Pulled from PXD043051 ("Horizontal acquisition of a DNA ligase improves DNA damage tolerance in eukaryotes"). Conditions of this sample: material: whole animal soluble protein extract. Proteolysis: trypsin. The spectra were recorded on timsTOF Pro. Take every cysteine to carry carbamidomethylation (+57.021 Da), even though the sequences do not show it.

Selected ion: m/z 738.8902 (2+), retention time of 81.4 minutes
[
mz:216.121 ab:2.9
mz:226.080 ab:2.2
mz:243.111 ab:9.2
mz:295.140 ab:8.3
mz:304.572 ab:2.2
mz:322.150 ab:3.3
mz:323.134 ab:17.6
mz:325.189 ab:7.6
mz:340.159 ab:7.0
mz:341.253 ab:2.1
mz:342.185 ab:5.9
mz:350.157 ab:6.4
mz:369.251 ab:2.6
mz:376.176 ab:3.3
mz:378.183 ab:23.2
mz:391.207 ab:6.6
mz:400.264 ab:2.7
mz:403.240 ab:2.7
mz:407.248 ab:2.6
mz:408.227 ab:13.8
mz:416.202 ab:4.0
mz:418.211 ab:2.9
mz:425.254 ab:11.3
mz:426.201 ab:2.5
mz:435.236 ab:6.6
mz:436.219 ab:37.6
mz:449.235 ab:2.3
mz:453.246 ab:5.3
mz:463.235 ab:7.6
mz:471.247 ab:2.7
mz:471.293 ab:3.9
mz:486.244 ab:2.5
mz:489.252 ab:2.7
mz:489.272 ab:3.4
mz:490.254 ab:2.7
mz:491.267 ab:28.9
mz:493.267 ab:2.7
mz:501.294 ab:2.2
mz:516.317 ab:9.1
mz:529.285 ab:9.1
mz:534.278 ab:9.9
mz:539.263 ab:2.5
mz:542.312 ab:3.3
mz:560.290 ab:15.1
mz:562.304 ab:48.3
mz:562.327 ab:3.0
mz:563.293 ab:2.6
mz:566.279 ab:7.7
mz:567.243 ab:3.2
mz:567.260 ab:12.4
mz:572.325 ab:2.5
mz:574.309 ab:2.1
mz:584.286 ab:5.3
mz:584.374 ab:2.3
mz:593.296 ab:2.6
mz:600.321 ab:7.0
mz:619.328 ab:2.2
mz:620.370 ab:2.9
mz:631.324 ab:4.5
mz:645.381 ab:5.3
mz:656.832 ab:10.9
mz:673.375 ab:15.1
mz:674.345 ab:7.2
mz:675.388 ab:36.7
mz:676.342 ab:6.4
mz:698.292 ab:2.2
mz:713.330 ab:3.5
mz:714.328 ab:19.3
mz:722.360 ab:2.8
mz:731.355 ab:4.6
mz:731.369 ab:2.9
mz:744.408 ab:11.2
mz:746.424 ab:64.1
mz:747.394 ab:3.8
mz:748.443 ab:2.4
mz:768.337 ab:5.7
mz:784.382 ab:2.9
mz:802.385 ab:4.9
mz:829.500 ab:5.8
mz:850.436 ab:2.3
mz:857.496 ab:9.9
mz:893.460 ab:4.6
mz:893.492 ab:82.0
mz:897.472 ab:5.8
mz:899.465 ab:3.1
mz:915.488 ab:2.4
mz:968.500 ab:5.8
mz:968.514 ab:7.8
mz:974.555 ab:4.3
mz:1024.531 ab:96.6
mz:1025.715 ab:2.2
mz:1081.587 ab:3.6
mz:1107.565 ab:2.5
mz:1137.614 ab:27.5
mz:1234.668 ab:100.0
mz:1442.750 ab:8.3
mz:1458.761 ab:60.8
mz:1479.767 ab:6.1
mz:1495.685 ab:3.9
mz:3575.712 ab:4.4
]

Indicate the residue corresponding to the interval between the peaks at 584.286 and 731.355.
The spacing comes out at 147.069. That corresponds to phenylalanine (F), residue mass 147.068.

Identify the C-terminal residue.
Lysine (K)

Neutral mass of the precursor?
The m/z less the proton mass (1.00728), all multiplied by 2, is 1475.766 Da.

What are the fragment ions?
y11 (1234.668), y9 (1024.531), y8 (893.492), y7 (746.424), y5 (562.304), b4-NH3 (436.219), y6 (675.388), y4 (491.267), y10 (1137.614), y3 (378.183), b6-NH3 (714.328), b3-NH3 (323.134), internal-PIMFAL (673.375), internal-PIMFA (560.290), b5-NH3 (567.260), a4 (425.254), b2 (243.111), b5-H2O (566.279), internal-NPI (325.189), internal-IMFA (463.235), b3 (340.159), b4-H2O (435.236), internal-PIM (342.185), b8-H2O (897.472), b9-H2O (968.500), b4 (453.246), b5 (584.286), b7 (802.385), b6 (731.355), b10-H2O (1081.587), b3-H2O (322.150), b7-H2O (784.382), internal-PIMF (489.252), internal-ALAL (369.251), b8 (915.488), b2-NH3 (226.080)

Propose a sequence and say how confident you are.
QNPIMFALALCAK (near certain, 99%)

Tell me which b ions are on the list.
b2, b3, b4, b5, b6, b7 and b8.

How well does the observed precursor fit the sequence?
The calculated m/z is 738.8887, so the error is +2.0 ppm.

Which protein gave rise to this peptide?
TROVE domain-containing protein (EDS130_LOCUS1221, A0A813N1F6, Adineta ricciae), residues 90 to 102; the same sequence is also encoded elsewhere (other genes: 8).

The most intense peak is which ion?
The peak at m/z 1234.668 belongs to y11, i.e. the last 11 residues (PIMFALALCAK), charge 1+.